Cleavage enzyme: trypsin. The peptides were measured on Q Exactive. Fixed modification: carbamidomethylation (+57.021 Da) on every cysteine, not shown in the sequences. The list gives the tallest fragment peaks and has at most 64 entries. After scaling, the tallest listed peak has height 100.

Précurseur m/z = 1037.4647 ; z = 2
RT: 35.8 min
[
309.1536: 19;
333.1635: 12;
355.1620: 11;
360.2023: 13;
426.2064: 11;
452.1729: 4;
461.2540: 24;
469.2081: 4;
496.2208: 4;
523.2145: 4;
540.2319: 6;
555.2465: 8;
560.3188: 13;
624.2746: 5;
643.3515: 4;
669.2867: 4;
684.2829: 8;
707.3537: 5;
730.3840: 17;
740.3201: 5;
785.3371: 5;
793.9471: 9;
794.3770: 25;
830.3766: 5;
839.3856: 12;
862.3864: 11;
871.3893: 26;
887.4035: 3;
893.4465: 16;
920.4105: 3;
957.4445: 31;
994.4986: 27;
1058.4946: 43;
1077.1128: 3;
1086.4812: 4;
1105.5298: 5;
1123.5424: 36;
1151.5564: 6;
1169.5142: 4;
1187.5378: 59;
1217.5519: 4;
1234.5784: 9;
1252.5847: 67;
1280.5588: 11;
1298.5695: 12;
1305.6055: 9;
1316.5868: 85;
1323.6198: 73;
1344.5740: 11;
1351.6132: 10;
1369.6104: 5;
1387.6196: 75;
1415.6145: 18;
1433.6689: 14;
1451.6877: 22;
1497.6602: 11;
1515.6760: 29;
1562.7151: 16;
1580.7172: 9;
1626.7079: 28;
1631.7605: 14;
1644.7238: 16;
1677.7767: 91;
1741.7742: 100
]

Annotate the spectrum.
360.2023 y3 +ANR
461.2540 y4 +T
560.3188 y5 +V
707.3537 y6 +M(ox)
794.3770 y7 +S
957.4445 y8 +Y
1058.4946 y9 +T
1187.5378 y10 +E
1316.5868 y11 +E
1387.6196 y12 +A
1515.6760 y13 +Q
1644.7238 y14 +T(fo)
1741.7742 y15 +P
871.3893 y15²⁺
887.4035 b8
1280.5588 b11 +ETY
643.3515 y6-CH4SO
730.3840 y7-CH4SO
893.4465 y8-CH4SO
994.4986 y9-CH4SO
1123.5424 y10-CH4SO
1169.5142 y10-H2O
1252.5847 y11-CH4SO
1298.5695 y11-H2O
1323.6198 y12-CH4SO
1369.6104 y12-H2O
1451.6877 y13-CH4SO
1497.6602 y13-H2O
1580.7172 y14-CH4SO
1626.7079 y14-H2O
1677.7767 y15-CH4SO
862.3864 y15-H2O²⁺
355.1620 internal-PT(fo)Q
469.2081 internal-NPT(fo)Q
555.2465 internal-PT(fo)QAE
684.2829 internal-PT(fo)QAEE

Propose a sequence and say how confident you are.
1. AFNPT(fo)QAEETYSM(ox)VTANR | 0.90

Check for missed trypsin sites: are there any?
Missed sites: 0.

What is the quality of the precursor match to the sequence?
Against the calculated m/z of 1037.4627, the error is +1.9 ppm.

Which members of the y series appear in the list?
y3, y4, y5, y6, y7, y8, y9, y10, y11, y12, y13, y14 and y15.